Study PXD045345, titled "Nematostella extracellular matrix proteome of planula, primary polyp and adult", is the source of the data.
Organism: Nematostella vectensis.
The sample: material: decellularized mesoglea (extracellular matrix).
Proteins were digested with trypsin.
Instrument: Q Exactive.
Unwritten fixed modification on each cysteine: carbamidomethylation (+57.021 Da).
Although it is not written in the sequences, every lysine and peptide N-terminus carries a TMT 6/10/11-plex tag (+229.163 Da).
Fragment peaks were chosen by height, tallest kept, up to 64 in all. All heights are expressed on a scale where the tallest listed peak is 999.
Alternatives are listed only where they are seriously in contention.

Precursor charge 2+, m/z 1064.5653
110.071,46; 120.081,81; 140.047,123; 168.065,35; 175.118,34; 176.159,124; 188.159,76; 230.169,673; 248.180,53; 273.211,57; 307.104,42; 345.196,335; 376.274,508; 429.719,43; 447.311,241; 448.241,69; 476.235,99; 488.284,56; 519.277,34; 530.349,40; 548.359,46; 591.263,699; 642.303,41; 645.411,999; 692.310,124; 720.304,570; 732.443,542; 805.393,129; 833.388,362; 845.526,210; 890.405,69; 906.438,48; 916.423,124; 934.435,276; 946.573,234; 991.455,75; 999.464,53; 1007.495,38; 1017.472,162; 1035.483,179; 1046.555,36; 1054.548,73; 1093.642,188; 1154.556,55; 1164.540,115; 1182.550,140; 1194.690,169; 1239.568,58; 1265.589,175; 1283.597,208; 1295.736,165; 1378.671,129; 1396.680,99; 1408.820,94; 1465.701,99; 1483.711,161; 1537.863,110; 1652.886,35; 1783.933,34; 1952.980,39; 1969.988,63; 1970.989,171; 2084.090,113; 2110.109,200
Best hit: DMDELTTFTLSPTAK 0.99
Formula: C88[13C]8H156N18[15N]2O31S; Precursor error: -0.7 ppm; Backbone bonds with an ion: 14 of 14; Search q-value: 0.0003; Source protein: Tudor domain-containing protein (NEMVEDRAFT_v1g246510, A7SP53); Organism: Nematostella vectensis
Identified fragments:
* 376.274 = y1
* 447.311 = y2
* 548.359 = y3
* 645.411 = y4
* 732.443 = y5
* 845.526 = y6
* 946.573 = y7
* 1093.642 = y8
* 1194.690 = y9
* 1295.736 = y10
* 1408.820 = y11
* 1537.863 = y12
* 1652.886 = y13
* 1783.933 = y14
* 345.196 = b1
* 476.235 = b2
* 591.263 = b3
* 720.304 = b4
* 833.388 = b5
* 934.435 = b6
* 1035.483 = b7
* 1182.550 = b8
* 1283.597 = b9
* 1396.680 = b10
* 1483.711 = b11
* 530.349 = y3-H2O
* 916.423 = b6-H2O
* 1017.472 = b7-H2O
* 1164.540 = b8-H2O
* 1265.589 = b9-H2O
* 1378.671 = b10-H2O
* 1465.701 = b11-H2O
* 448.241 = a2
* 692.310 = a4
* 805.393 = a5
* 906.438 = a6
* 1154.556 = a8
* 120.081 = Imm-F
* 230.169 = cleaved tag